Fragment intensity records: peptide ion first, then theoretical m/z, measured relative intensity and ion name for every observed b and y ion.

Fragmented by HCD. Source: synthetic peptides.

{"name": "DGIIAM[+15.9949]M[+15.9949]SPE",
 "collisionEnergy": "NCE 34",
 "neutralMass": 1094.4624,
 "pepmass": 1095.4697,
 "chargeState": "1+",
 "peak_list": [[148.060, 11, "y1"], [173.056, 11, "b2"], [245.113, 999, "y2"], [286.140, 757, "b3"], [399.224, 258, "b4"], [470.261, 317, "b5"], [479.181, 250, "y4"], [617.296, 269, "b6"], [626.216, 159, "y5"], [697.253, 75, "y6"], [764.332, 85, "b7"], [810.337, 19, "y7"], [851.364, 53, "b8"]]}

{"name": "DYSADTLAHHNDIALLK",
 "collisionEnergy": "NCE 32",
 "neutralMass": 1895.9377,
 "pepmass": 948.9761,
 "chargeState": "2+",
 "peak_list": [[147.113, 270, "y1"], [260.197, 435, "y2"], [279.098, 260, "b2"], [366.130, 159, "b3"], [373.281, 245, "y3"], [437.167, 87, "b4"], [444.318, 224, "y4"], [530.799, 35, "y9++"], [552.194, 71, "b5"], [557.402, 185, "y5"], [566.317, 61, "y10++"], [613.265, 93, "b11++"], [622.859, 53, "y11++"], [653.241, 160, "b6"], [670.779, 756, "b12++"], [672.429, 41, "y6"], [673.383, 124, "y12++"], [727.321, 427, "b13++"], [730.896, 31, "y13++"], [762.839, 999, "b14++"], [766.325, 43, "b7"], [786.472, 132, "y7"], [809.931, 87, "y15++"], [819.381, 205, "b15++"], [837.362, 65, "b8"], [875.923, 54, "b16++"], [891.463, 59, "y16++"], [923.531, 294, "y8"], [974.421, 110, "b9"], [1060.590, 331, "y9"], [1111.480, 73, "b10"], [1131.627, 235, "y10"], [1225.523, 43, "b11"], [1244.711, 56, "y11"], [1340.550, 210, "b12"], [1345.759, 46, "y12"], [1453.634, 118, "b13"], [1460.786, 75, "y13"], [1524.671, 150, "b14"], [1637.755, 103, "b15"]]}

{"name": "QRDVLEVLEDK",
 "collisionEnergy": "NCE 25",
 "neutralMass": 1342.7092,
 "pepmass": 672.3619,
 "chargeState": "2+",
 "peak_list": [[147.113, 454, "y1"], [262.140, 999, "y2"], [285.167, 22, "b2"], [391.182, 311, "y3"], [400.194, 96, "b3"], [420.732, 122, "b7++"], [477.274, 75, "b8++"], [499.262, 35, "b4"], [504.266, 329, "y4"], [541.796, 26, "b9++"], [599.309, 41, "b10++"], [603.335, 262, "y5"], [612.346, 119, "b5"], [732.377, 96, "y6"], [741.389, 430, "b6"], [840.457, 504, "b7"], [845.461, 39, "y7"], [944.530, 38, "y8"], [953.541, 440, "b8"], [1059.557, 132, "y9"], [1082.584, 826, "b9"], [1197.611, 494, "b10"]]}